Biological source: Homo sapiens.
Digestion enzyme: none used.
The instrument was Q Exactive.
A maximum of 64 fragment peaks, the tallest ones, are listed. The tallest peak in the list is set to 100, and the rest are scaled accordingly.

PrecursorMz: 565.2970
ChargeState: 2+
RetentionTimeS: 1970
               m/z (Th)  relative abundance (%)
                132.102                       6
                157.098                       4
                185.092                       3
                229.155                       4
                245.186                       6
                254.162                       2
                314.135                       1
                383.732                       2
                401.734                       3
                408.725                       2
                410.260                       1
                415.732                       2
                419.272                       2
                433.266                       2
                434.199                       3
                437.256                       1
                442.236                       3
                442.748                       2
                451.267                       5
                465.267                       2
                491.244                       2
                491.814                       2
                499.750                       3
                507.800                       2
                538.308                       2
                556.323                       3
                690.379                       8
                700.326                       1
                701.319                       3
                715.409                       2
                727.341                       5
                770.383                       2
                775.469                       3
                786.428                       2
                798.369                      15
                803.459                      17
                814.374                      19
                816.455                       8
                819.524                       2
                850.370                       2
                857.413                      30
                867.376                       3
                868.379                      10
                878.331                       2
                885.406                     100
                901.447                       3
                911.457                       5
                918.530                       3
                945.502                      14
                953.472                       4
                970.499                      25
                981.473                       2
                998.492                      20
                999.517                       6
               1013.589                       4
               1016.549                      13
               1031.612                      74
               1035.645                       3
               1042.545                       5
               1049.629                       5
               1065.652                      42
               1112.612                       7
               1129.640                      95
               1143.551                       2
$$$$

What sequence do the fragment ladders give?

The precursor ion (m/z 565.2970, charge 2+) has a neutral mass of 1128.579 Da.

Beginning at water plus a proton (19.018), read the y ions from the C-terminus:
y1 132.102: +113.084 = L/I
y2 245.186: +113.084 = L/I
y ion 715.409: +470.223 = a stretch of undetermined residues
y ion 816.455: +101.046 = T
y ion 945.502: +129.047 = E
y ion 1042.545: +97.043 = P
Remaining mass between the last y ion and MH+: 87.04 = S

b ladder (N-terminus first), start = proton (1.007):
b2 185.092: +184.085 = a gap that could be P + S
b3 314.135: +129.043 = E
b ion 700.326: +386.191 = a stretch of undetermined residues
b ion 814.374: +114.048 = N
b ion 885.406: +71.032 = A
b ion 998.492: +113.086 = L/I
What is left from the last b ion to MH+ less water: 113.08 = L/I

b 700.326 plus y 715.409 differs from the neutral mass plus two protons by 285.14 = a gap that could be E + R, or V + W

Putting the steps together: SPET[285.14]NALL. This is not a full sequence. Leu and Ile weigh the same, so both are written L.

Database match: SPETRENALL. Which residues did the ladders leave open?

The gap of 285.14 is RE, calculated 285.144.
Total: 1128.578 Da calculated, 1128.579 Da from the precursor.

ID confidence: 0.99
Ions assigned:
132.102	y1
157.098	a2
185.092	b2
245.186	y2
314.135	b3
434.199	b8-H2O++
499.750	b9++
700.326	b6
715.409	y6
727.341	internal PETREN
814.374	b7
816.455	y7
857.413	a8
868.379	b8-NH3
885.406	b8
945.502	y8
970.499	a9
981.473	b9-NH3
998.492	b9
1042.545	y9